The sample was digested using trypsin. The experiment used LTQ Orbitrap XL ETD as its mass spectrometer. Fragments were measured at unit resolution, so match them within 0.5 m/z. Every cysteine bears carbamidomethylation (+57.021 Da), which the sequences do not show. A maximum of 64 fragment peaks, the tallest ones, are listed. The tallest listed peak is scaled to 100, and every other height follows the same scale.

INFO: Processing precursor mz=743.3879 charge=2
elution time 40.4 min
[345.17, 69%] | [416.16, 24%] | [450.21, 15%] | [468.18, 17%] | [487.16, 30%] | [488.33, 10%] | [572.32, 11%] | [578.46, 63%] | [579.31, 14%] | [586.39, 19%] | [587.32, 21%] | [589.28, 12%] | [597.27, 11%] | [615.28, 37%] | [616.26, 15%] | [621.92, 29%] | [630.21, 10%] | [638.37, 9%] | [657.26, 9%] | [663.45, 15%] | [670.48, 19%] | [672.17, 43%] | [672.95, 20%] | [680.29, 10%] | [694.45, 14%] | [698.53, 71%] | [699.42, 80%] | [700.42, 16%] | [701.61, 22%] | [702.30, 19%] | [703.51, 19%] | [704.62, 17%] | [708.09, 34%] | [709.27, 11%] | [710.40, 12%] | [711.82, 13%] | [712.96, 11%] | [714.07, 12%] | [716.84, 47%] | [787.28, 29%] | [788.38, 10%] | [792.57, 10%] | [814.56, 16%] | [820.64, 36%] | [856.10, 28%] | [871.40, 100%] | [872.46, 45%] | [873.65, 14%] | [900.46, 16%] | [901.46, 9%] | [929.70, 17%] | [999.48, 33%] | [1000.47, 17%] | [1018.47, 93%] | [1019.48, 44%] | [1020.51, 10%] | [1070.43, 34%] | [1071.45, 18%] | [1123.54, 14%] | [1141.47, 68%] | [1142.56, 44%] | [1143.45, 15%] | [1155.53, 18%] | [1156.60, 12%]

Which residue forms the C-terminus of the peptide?
It is lysine (K).

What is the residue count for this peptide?
It contains 15 residues.

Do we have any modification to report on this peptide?
None.

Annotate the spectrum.
345.17 y3, 416.16 y4, 487.16 y5, 586.39 y6, 699.42 y7, 871.40 y9, 1018.47 y10, 1155.53 y11, 578.46 y11^2, 621.92 y12^2, 708.09 y14^2, 468.18 b5, 615.28 b6, 672.17 b7, 787.28 b8, 900.46 b9, 999.48 b10, 1070.43 b11, 1141.47 b12, 450.21 b5-H2O, 597.27 b6-H2O, 1123.54 b12-H2O, 488.33 y5 M+1, 616.26 b6 M+1, 700.42 y7 M+1, 788.38 b8 M+1, 872.46 y9 M+1, 901.46 b9 M+1, 1019.48 y10 M+1, 1071.45 b11 M+1, 1142.56 b12 M+1, 1156.60 y11 M+1

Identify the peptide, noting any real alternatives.
AATSHFGDLVAAPTK
Posterior probability: 0.99
Runners-up: none close

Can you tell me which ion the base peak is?
m/z 871.40: y9, the last 9 residues (GDLVAAPTK), charge 1+.

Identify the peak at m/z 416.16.
The peak at m/z 416.16 belongs to y4, i.e. the last 4 residues (APTK), charge 1+.

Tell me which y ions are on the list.
y3, y4, y5, y6, y7, y9, y10, y11, y12 and y14.